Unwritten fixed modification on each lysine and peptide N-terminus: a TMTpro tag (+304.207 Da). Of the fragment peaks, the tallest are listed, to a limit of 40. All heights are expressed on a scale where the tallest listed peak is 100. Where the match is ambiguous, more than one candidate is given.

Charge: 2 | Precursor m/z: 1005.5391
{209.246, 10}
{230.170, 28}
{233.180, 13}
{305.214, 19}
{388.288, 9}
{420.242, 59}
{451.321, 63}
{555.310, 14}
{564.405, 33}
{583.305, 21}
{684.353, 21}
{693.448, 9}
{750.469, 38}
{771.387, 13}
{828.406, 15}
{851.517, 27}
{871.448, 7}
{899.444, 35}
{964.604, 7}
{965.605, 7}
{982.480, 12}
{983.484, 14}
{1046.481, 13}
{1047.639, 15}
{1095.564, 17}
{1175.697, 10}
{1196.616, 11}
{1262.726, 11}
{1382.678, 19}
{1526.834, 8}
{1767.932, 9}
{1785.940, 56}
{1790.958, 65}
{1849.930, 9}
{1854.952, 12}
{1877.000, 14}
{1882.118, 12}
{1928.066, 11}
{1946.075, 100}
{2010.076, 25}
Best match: DYTSGAM(ox)LTGELK
Confidence in the match: 99%
Theoretical neutral mass: 2009.0636 Da; Precursor error: +0.0 ppm; Bonds covered: 12 of 12; Protein's organism: Homo sapiens; Residues whose order the peaks leave open: none
Ion assignments: {"451.32": "y1", "564.41": "y2", "693.45": "y3", "750.47": "y4", "851.52": "y5", "964.60": "y6", "420.24": "b1", "583.31": "b2", "684.35": "b3", "771.39": "b4", "828.41": "b5", "899.44": "b6", "1046.48": "b7", "1047.64": "y7-CH4SO", "1175.70": "y9-CH4SO", "1262.73": "y10-CH4SO", "1526.83": "y12-CH4SO", "982.48": "b7-CH4SO", "1095.56": "b8-CH4SO", "1196.62": "b9-CH4SO", "1382.68": "b11-CH4SO", "555.31": "a2", "871.45": "a6", "2010.08": "p", "305.21": "whole tag", "965.61": "y6 M+1", "983.48": "b7-CH4SO M+1"}

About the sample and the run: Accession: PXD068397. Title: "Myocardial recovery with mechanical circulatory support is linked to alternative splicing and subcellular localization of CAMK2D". The sample was obtained from Homo sapiens. Heart tissue reduced/alkylated (TCEP, chloroacetamide), SP3 Lys-C/trypsin digestion, TiO2 then Fe-NTA phosphopeptide enrichment, TMTpro labelling, high-pH reversed-phase fractionation into 12 fractions, nanoLC C18 on Q Exactive HF-X, DDA top15 HCD. The peptides come from proteins digested with trypsin. Spectra from Q Exactive HF-X. Note that fragments of known charge are reported as if singly charged.